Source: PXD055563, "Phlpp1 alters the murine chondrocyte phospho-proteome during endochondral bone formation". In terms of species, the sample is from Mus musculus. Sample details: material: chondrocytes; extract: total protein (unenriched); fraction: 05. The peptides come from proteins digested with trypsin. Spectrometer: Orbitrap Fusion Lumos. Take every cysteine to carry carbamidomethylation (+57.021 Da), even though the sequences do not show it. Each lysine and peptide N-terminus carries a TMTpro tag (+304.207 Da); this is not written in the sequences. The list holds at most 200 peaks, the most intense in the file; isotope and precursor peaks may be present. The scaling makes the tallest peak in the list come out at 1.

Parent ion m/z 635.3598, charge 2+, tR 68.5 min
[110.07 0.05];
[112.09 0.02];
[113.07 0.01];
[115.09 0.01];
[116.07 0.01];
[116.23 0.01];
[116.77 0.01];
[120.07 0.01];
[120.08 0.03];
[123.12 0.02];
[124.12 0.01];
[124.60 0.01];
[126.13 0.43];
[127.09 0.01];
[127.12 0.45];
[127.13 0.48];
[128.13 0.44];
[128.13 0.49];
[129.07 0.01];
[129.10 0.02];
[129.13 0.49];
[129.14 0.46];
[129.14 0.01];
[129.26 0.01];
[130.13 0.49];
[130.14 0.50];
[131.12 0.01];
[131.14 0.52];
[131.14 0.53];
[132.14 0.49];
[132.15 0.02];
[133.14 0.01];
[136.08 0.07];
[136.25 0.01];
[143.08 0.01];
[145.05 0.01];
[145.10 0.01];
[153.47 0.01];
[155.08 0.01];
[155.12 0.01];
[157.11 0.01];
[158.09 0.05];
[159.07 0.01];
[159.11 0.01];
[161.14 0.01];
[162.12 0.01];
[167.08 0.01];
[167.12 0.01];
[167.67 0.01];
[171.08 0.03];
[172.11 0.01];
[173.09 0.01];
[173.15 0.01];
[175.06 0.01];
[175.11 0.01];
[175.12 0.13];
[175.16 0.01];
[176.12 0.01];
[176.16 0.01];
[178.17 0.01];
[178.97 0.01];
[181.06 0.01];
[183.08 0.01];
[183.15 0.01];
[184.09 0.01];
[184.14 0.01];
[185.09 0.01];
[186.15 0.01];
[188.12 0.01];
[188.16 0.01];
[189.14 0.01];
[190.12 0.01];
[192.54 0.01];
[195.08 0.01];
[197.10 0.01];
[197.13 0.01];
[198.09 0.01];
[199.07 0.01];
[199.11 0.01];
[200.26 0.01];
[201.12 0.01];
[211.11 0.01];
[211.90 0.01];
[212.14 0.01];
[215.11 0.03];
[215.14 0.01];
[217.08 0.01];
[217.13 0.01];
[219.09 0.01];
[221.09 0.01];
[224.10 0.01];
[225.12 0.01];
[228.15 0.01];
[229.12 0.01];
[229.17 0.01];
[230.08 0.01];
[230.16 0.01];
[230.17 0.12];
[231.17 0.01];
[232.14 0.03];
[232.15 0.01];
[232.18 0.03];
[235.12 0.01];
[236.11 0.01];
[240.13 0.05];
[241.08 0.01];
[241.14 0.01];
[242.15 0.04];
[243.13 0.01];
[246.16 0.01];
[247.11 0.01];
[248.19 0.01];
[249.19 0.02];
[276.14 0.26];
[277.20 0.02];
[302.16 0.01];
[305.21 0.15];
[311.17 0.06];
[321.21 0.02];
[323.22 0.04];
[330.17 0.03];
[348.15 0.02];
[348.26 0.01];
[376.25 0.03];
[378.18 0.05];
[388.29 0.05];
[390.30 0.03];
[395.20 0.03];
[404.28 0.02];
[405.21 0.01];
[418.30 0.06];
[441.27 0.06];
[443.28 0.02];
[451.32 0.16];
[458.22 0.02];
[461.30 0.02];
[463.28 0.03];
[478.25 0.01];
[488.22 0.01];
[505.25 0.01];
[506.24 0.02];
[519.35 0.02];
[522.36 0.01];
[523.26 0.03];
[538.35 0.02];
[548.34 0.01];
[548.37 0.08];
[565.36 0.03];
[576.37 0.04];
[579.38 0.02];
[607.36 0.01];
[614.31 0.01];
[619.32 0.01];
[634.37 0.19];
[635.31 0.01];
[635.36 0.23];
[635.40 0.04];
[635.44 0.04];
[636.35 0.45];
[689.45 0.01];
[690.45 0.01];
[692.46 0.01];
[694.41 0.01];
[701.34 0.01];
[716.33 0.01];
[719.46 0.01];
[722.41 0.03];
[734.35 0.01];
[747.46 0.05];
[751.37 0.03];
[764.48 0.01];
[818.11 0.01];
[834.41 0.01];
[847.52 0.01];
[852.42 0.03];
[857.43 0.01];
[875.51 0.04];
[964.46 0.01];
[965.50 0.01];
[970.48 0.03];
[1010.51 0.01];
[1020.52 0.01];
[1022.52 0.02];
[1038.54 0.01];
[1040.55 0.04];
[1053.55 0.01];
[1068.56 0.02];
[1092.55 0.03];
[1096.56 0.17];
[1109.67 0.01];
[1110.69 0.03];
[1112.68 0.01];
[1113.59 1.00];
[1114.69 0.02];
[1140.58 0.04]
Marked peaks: 175.12 y1, 232.14 y2, 395.20 y3, 523.26 y4, 751.37 y6, 852.42 y7, 418.30 b1, 519.35 b2, 747.46 b4, 875.51 b5, 157.11 y1-H2O, 158.09 y1-NH3, 215.11 y2-NH3, 378.18 y3-NH3, 505.25 y4-H2O, 506.24 y4-NH3, 619.32 y5-NH3, 734.35 y6-NH3, 834.41 y7-H2O, 390.30 a1, 719.46 a4, 847.52 a5, 635.36 precursor^2, 112.09 imm(R-NH3), 136.08 imm(Y), 305.21 whole tag, 126.13 reporter ion, 127.12 reporter ion, 127.13 reporter ion, 128.13 reporter ion, 128.13 reporter ion, 129.13 reporter ion, 129.14 reporter ion, 129.14 reporter ion, 130.13 reporter ion, 130.14 reporter ion, 131.14 reporter ion, 131.14 reporter ion, 132.14 reporter ion, 132.15 reporter ion, 133.14 reporter ion, 176.12 y1 13C
Best match: LTDIQYGR
Confidence: 0.99
Modified residues: only the fixed ones | Formula: C50[13C]7H93N13[15N]2O17 | Theoretical neutral mass: 1268.7049 Da | Precursor error: +0.1 ppm | Explained intensity: 61% | Protein's organism: Mus musculus | Measured neutral mass: 1268.705 Da | Stretches of unproven order: D3-I4
Likely interfering peptide: ASLLAGK, 2+, precursor 634.42. Ions: 451.32 y1, 463.28 b2, 576.37 b3, 579.38 y3, 689.45 b4, 692.46 y4